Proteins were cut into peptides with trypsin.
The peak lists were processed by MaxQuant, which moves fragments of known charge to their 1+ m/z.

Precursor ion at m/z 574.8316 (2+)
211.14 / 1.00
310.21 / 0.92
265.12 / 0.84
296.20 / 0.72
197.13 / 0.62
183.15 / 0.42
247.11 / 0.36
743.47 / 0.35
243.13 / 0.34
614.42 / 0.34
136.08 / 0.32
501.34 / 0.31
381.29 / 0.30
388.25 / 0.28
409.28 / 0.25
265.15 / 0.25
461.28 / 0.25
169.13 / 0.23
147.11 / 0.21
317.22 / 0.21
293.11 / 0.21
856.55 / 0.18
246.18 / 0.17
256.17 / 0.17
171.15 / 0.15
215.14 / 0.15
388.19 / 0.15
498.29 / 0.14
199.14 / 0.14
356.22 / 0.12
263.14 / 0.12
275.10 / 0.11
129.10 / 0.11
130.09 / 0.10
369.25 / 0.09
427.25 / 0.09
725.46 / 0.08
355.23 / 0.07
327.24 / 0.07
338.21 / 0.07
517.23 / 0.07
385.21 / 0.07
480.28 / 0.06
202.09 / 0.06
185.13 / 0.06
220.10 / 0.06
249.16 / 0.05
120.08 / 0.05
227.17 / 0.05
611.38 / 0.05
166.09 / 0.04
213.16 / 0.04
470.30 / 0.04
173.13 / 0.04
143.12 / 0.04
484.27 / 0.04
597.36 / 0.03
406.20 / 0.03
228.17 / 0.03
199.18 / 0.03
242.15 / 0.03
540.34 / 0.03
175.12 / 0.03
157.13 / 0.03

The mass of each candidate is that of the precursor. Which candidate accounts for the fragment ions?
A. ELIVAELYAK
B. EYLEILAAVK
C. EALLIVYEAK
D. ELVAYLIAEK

Answer: B, EYLEILAAVK. Match counts for b and y ions: 3 for A, 10 for B, 3 for C and 2 for D.

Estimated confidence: 99%
Fragment matches: 129.10: y1-H2O; 130.09: y1-NH3; 136.08: imm. Y; 147.11: y1; 228.17: y2-H2O; 242.15: int(AAV); 246.18: y2; 256.17: int(LAA); 265.12: a2; 275.10: b2-H2O; 293.11: b2; 317.22: y3; 338.21: int(LEI-H2O); 355.23: int(LAAV); 356.22: int(LEI); 369.25: int(ILAA); 388.19: b3-H2O; 388.25: y4; 406.20: b3; 427.25: int(EILA); 501.34: y5; 517.23: b4-H2O; 614.42: y6; 725.46: y7-H2O; 743.47: y7; 856.55: y8